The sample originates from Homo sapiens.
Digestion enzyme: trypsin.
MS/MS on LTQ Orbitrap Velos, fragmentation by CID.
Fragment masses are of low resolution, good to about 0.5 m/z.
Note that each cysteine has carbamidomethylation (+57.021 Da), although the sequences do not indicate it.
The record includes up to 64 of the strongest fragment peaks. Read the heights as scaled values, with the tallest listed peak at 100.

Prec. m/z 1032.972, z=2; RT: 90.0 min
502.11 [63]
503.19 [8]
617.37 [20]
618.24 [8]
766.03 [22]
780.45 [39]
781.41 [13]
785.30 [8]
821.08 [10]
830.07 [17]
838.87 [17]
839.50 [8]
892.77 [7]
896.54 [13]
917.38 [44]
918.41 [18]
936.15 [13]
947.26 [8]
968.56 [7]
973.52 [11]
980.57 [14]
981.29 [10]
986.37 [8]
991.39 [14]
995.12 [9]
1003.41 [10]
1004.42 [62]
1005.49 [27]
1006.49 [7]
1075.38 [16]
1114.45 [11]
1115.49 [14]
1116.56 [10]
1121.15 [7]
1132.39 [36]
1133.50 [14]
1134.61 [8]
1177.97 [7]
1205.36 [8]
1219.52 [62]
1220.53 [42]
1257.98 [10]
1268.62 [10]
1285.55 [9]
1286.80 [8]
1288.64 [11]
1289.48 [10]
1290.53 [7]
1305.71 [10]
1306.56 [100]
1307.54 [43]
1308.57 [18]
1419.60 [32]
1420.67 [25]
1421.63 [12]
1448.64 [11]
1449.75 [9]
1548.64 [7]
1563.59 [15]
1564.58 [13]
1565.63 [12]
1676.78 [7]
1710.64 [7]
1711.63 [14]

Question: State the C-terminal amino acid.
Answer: R, arginine.

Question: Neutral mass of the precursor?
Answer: The calculation (m/z − 1.00728) × 2 returns 2063.929 Da.

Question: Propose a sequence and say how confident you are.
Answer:
1) LCDEQLSSQSHYDFGLR[+10.0083] | 0.99

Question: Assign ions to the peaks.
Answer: y4 (502.11), y5 (617.37), y6 (780.45), y7 (917.38), y8 (1004.42), y9 (1132.39), y10 (1219.52), y11 (1306.56), y12 (1419.60), y14 (1676.78), y14(2+) (838.87), y15(2+) (896.54), b11 (1285.55), b12 (1448.64), b13 (1563.59), b14 (1710.64), y9-18 (1114.45), y9-17 (1115.49), y11-18 (1288.64), y4 13C (503.19), y6 13C (781.41), y7 13C (918.41), y8 13C (1005.49), y9-17 13C (1116.56), y9 13C (1133.50), y10 13C (1220.53), y11-18 13C (1289.48), y11 13C (1307.54), y12 13C (1420.67), b12 13C (1449.75), b13 13C (1564.58)

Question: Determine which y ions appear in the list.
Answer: y4, y5, y6, y7, y8, y9, y10, y11, y12, y14 and y15.

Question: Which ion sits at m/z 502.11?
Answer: For m/z 502.11, the assignment is y4: the last 4 residues (FGLR), charge 1+.

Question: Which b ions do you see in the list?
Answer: b11, b12, b13 and b14.